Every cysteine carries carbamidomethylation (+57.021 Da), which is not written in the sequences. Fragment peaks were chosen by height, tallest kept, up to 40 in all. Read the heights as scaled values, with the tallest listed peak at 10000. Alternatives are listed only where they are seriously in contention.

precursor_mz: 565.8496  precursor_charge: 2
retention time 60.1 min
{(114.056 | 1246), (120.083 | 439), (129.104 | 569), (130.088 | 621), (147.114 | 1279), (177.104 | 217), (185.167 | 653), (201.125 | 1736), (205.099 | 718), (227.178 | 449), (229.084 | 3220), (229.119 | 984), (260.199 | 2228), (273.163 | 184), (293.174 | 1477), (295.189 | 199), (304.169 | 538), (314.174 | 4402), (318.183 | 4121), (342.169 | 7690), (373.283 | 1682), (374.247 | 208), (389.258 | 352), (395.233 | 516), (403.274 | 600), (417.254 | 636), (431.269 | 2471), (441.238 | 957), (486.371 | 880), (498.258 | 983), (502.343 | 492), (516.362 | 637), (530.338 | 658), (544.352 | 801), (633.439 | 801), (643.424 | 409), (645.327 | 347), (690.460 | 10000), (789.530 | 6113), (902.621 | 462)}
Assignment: [Acetyl]-ADLVGFLLLK 99%
PTMs: acetylation on the N-terminus
Bond coverage: 9 of 9
Protein match: Melanoma-associated antigen 1 (MAGEA1, P43355)
Position in protein: 107-116
Species: Homo sapiens
Observed mass: 1129.685 Da
Order not fixed by the main ion series: none
Ions assigned: b1 at 114.056, immonium F at 120.083, y1-H2O at 129.104, y1-NH3 at 130.088, y1 at 147.114, int(GF-CO) at 177.104, int(DL-CO) at 201.125, int(GF) at 205.099, int(LL) at 227.178, b2 at 229.084, int(DL) at 229.119, y2 at 260.199, int(VGF) at 304.169, a3 at 314.174, int(GFL) at 318.183, b3 at 342.169, y3 at 373.283, int(FLL) at 374.247, int(LVGF) at 417.254, int(GFLL) at 431.269, b4 at 441.238, y4 at 486.371, b5 at 498.258, y5 at 633.439, b6 at 645.327, y6 at 690.460, y7 at 789.530, y8 at 902.621

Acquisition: The sample was obtained from Homo sapiens. Peptide fragmentation: HCD.